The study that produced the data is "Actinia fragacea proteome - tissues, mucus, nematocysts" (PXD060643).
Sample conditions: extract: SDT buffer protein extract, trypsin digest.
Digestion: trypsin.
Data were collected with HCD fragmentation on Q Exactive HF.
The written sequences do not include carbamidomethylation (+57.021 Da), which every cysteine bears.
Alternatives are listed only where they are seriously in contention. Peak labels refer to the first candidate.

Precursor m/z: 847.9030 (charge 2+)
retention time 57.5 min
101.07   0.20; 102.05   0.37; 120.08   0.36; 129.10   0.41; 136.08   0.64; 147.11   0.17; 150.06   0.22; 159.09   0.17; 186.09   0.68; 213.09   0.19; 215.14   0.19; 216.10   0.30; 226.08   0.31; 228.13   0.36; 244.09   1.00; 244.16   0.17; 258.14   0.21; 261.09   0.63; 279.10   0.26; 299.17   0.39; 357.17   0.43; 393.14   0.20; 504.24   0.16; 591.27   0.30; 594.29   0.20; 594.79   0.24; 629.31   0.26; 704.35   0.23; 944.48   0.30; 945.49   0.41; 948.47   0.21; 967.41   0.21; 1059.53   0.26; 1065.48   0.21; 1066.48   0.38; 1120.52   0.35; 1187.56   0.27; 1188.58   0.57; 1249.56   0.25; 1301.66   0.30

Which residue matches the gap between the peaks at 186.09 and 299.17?
The separation is 113.08, consistent with leucine or isoleucine (L/I) at residue mass 113.08.

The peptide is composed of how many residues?
Peptide length = 15 residues.

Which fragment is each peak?
186.09: b2+ | 129.10: y1-H2O+ | 299.17: b3+ | 102.05: E immonium | 120.08: F immonium | 1120.52: y10+ | 591.27: y5+ | 1249.56: y11+ | 704.35: y6+ | 258.14: y2-NH3+ | 948.47: y8+ | 101.07: Q immonium | 147.11: y1+ | 504.24: y4+

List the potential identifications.
ANLFEGDMILSNDQK, 0.99

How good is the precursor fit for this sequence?
Calculation gives m/z 847.9063, hence an error of -3.9 ppm.

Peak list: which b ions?
b2 and b3.